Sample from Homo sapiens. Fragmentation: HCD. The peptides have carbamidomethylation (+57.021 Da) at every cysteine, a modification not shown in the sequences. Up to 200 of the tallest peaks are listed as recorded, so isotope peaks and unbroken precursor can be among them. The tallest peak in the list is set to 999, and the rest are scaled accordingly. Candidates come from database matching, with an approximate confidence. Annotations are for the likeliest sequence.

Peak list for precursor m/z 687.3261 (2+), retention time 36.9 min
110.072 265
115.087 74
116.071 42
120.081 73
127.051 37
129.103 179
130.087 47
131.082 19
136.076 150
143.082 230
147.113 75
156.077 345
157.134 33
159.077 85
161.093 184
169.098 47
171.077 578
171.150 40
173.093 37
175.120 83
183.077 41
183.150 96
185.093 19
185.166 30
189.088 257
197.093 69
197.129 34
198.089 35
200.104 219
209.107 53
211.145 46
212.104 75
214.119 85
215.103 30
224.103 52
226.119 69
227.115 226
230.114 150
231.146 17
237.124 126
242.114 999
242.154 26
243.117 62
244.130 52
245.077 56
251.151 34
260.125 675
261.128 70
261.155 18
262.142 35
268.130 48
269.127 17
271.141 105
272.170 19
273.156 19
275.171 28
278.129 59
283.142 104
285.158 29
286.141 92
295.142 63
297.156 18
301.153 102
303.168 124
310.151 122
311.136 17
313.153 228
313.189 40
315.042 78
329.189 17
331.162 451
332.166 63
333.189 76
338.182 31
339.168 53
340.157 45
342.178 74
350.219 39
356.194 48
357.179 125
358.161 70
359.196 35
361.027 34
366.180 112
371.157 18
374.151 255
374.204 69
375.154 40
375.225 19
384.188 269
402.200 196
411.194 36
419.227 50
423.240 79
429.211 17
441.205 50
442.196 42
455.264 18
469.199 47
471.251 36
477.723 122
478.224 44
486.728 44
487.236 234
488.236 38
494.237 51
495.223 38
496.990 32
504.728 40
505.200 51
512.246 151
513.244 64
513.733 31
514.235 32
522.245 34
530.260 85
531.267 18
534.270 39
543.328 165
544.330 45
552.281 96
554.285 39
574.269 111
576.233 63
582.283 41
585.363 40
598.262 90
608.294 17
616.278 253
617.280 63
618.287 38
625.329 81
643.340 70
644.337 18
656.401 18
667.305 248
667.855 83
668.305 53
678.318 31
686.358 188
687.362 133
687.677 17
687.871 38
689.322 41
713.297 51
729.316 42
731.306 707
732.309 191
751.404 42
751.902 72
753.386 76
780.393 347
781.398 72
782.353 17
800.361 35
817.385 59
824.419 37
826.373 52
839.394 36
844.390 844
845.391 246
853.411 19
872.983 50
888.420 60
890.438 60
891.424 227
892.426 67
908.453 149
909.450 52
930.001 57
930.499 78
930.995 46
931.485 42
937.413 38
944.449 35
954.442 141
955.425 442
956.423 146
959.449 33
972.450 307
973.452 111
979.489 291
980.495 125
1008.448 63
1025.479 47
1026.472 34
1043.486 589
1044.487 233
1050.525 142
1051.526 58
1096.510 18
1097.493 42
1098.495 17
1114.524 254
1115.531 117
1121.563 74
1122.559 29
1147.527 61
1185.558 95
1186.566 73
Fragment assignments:
* 156.077 = y1
* 227.115 = y2
* 374.151 = y3
* 487.236 = y4
* 616.278 = y5
* 731.306 = y6
* 844.390 = y7
* 972.450 = y8
* 486.728 = y8(2+)
* 1043.486 = y9
* 522.245 = y9(2+)
* 1114.524 = y10
* 1185.558 = y11
* 189.088 = b2
* 260.125 = b3
* 331.162 = b4
* 402.200 = b5
* 530.260 = b6
* 643.340 = b7
* 1147.527 = b11
* 310.151 = y3-64
* 552.281 = y5-64
* 598.262 = y5-18
* 667.305 = y6-64
* 713.297 = y6-18
* 780.393 = y7-64
* 826.373 = y7-18
* 908.453 = y8-64
* 954.442 = y8-18
* 955.425 = y8-17
* 477.723 = y8-18(2+)
* 979.489 = y9-64
* 1025.479 = y9-18
* 513.733 = y9-17(2+)
* 1050.525 = y10-64
* 1096.510 = y10-18
* 1097.493 = y10-17
* 1121.563 = y11-64
* 171.077 = b2-18
* 242.114 = b3-18
* 313.153 = b4-18
* 384.188 = b5-18
* 512.246 = b6-18
* 625.329 = b7-18
* 161.093 = a2
* 303.168 = a4
* 374.204 = a5
* 678.318 = precursor-18(2+)
* 115.087 = int. AA-28
* 131.082 = int. SA-28
* 143.082 = int. AA
* 159.077 = int. SA
* 200.104 = int. AQ
* 212.104 = int. SAA-18
* 214.119 = int. AAA
* 230.114 = int. SAA
* 245.077 = int. DE
* 261.128 = int. LM(ox)
* 271.141 = int. AAQ
* 301.153 = int. SAAA
* 313.189 = int. AQL
* 332.166 = int. LM(ox)A
* 342.178 = int. AAAQ
* 357.179 = int. QLD
* 358.161 = int. LDE
* 505.200 = int. DELM(ox)
* 110.072 = imm. H
* 243.117 = b3-18 iso1
* 375.154 = y3 iso1
* 478.224 = y8-18(2+) iso1
* 488.236 = y4 iso1
* 514.235 = y9-17(2+) iso1
* 531.267 = b6 iso1
* 617.280 = y5 iso1
* 618.287 = y5 iso2
* 668.305 = y6-64 iso1
* 732.309 = y6 iso1
* 781.398 = y7-64 iso1
* 845.391 = y7 iso1
* 909.450 = y8-64 iso1
* 956.423 = y8-17 iso1
* 973.452 = y8 iso1
* 980.495 = y9-64 iso1
* 1044.487 = y9 iso1
* 1051.526 = y10-64 iso1
* 1098.495 = y10-17 iso1
* 1115.531 = y10 iso1
* 1122.559 = y11-64 iso1
* 1186.566 = y11 iso1
Leading candidate: TSAAAQLDELM(ox)AH
ID confidence: high
Lower-ranked matches: n/a
Modifications: oxidation on M11 | Monoisotopic mass: 1372.6293 Da | Explained intensity: 72% | Bonds covered: 11 of 12 | Neutral mass: 1372.638 Da